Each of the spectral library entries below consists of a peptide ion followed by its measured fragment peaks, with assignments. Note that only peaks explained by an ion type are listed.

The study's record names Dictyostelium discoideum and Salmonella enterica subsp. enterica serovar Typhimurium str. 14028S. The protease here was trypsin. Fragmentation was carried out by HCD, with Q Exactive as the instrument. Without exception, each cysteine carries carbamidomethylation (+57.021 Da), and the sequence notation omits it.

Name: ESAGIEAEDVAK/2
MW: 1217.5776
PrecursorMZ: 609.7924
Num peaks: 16
102.055 13 a1
129.102 52 y1-H2O
130.086 15 y1-NH3
147.113 58 y1
199.071 16 b2-H2O
201.123 16 y2-NH3
218.151 16 y2
270.108 32 b3-H2O
317.218 12 y3
327.129 46 b4-H2O
345.141 12 b4
561.283 17 y5
632.318 38 y6
743.359 18 y7-H2O
761.369 100 y7
931.463 40 y9
Confidence: 0.90

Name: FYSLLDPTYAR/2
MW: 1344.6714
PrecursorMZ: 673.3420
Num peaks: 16
120.081 49 immonium F
136.075 43 immonium Y
173.127 6 int SL-CO
175.118 16 y1
201.123 6 int SL
227.176 4 int LL
283.143 51 a2
304.163 6 y5++
311.138 17 b2
380.158 14 b3-H2O
398.171 13 b3
607.317 100 y5
722.340 23 y6
835.423 13 y7
948.508 6 y8
1035.540 30 y9
Confidence: 0.99

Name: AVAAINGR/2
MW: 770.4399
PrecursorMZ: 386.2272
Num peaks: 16
115.086 5 int AA-CO
143.081 3 int AA
143.118 88 a2
158.092 4 y1-NH3
171.112 36 b2
175.119 10 y1
228.134 1 int IN
232.140 3 y2
242.150 12 b3
313.188 2 b4
329.155 5 y3-NH3
346.181 13 y3
459.266 22 y4
530.303 30 y5
584.308 3 y6-NH3
601.340 100 y6
Confidence: 0.99